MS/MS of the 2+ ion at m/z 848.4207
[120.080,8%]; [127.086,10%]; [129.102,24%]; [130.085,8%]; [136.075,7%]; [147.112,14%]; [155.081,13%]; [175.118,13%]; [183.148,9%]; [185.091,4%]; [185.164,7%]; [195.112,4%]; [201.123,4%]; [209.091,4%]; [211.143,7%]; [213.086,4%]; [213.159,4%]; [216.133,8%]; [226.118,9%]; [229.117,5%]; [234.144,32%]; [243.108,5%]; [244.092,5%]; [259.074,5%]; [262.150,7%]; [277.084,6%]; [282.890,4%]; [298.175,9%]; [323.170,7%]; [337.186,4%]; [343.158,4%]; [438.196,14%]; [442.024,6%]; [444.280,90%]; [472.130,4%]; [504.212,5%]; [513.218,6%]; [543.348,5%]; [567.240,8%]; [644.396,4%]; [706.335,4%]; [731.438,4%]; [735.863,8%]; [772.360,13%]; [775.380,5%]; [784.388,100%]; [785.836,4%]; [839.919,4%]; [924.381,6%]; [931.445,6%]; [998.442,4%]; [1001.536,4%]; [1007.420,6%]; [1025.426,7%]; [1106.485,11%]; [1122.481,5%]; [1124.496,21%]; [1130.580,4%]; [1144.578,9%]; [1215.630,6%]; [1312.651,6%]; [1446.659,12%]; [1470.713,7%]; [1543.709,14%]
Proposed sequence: GAPPQDEGWNTVPISK
ID confidence: near certain, 99%
PTMs: none
Chemical formula: C75H114N20O25
Precursor mass error: +0.3 ppm
Explained intensity: 59%
Backbone bonds with an ion: 10 of 15
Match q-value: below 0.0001
Organism: Sparus aurata
Precursor neutral mass: 1694.827 Da
Residues the ladder does not order: G1-A2, Q5-D6, G8-N10, P13-I14
Ion assignments:
y1 +K 147.112
y2 +S 234.144
y4 +PI 444.280
y5 +V 543.348
y6 +T 644.396
y9 +GWN 1001.536
y10 +E 1130.580
y13 +PQD 1470.713
y13++ 735.863
y14++ +P 784.388
b3 +GAP 226.118
b4 +P 323.170
y1-H2O 129.102
y1-NH3 130.085
y2-H2O 216.133
y14-H2O++ 775.380
internal PI-CO 183.148
internal PP 195.112
internal TV 201.123
internal PI 211.143
internal QD 244.092
internal TVP 298.175
internal PPQD 438.196
internal PPQDE 567.240

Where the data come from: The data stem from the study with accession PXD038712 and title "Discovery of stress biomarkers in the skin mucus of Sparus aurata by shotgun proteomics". Organism of origin: Sparus aurata. Sample conditions: material: skin mucus; treatment: hypoxia. Proteolytic enzyme: trypsin. Acquisition instrument: Q Exactive.